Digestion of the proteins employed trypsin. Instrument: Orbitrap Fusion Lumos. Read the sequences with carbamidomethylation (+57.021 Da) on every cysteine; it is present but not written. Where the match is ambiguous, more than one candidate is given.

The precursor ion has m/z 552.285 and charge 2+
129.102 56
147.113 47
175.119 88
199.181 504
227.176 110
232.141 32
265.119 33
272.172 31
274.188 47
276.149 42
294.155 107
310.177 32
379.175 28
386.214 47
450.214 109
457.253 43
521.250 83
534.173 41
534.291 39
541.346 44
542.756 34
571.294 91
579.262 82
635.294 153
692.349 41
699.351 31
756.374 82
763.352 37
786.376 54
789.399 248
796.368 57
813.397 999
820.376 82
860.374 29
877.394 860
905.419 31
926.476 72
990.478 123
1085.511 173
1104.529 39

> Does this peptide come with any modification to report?
Yes, as follows: oxidation on M9.

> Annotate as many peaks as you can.
y1 +R 175.119; y2 +G 232.141; y3 +M(+15.99) 379.175; y4 +A 450.214; y5 +A 521.250; y6 +N 635.294; y7 +Q 763.352; y8 +G 820.376; y9 +G 877.394; y10 +I 990.478; b2 +II 227.176; y4-CH4SO 386.214; y5-CH4SO 457.253; y6-CH4SO 571.294; y7-CH4SO 699.351; y8-CH4SO 756.374; y9-CH4SO 813.397; y9-NH3 860.374; y10-CH4SO 926.476; a2 199.181

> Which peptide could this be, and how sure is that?
IIGGQNAAM(+15.99)GR
How sure: near certain

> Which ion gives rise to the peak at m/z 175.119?
m/z 175.119 is identified as y1, representing the last residue (R), charge 1+.

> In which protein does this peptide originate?
Peptidase S1 domain-containing protein (g.35486, A0A1B6FSL4, Cuerna arida), residues 158 to 168; the same sequence is also encoded elsewhere (other genes: 2).

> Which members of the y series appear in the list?
y1, y2, y3, y4, y5, y6, y7, y8, y9 and y10.